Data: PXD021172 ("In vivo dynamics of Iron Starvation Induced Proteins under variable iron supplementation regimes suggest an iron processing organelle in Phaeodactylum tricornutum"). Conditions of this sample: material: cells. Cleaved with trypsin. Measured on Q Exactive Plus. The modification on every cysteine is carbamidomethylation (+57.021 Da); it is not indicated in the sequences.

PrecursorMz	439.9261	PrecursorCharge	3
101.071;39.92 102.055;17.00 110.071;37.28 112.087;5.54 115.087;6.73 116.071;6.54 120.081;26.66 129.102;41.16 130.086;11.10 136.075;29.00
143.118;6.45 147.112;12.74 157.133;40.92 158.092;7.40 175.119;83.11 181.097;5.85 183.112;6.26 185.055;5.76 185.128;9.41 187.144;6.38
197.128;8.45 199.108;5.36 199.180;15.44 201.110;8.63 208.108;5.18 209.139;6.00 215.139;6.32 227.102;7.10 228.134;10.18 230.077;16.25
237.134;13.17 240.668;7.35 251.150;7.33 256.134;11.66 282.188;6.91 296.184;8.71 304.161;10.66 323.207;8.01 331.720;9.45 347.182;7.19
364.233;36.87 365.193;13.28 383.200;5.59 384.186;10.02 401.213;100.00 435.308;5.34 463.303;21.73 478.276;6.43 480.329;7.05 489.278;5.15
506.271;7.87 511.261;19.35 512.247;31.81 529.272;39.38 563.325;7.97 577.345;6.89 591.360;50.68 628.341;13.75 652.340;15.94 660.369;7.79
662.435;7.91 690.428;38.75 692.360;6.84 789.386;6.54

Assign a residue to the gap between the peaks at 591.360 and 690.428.
Observed 99.068, residue mass 99.068, matched to valine (V).

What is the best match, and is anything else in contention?
LIHVQVVQPER, very high, 99%

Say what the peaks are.
101.071 imm(Q), 102.055 imm(E), 110.071 imm(H), 112.087 imm(R-NH3), 158.092 y1-NH3, 175.119 y1, 199.108 int. PE-CO, 199.180 a2, 201.110 y3++, 209.139 int. HV-CO, 227.102 int. PE, 228.134 int. VQ, 237.134 int. HV, 251.150 int. IH, 256.134 y4-H2O++, 296.184 b5++, 304.161 y2, 364.233 b3, 365.193 int. HVQ, 383.200 y3-H2O, 384.186 y3-NH3, 401.213 y3, 435.308 a4, 463.303 b4, 478.276 int. IHVQ, 511.261 y4-H2O, 512.247 y4-NH3, 529.272 y4, 563.325 b10-H2O++, 591.360 b5, 628.341 y5, 662.435 a6, 690.428 b6

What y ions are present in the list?
y1, y2, y3, y4 and y5.

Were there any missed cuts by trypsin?
Missed sites: 0.

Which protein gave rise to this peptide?
Sm domain-containing protein (PTTT1_LOCUS43084, A0A8J9SEU0), residues 40 to 50.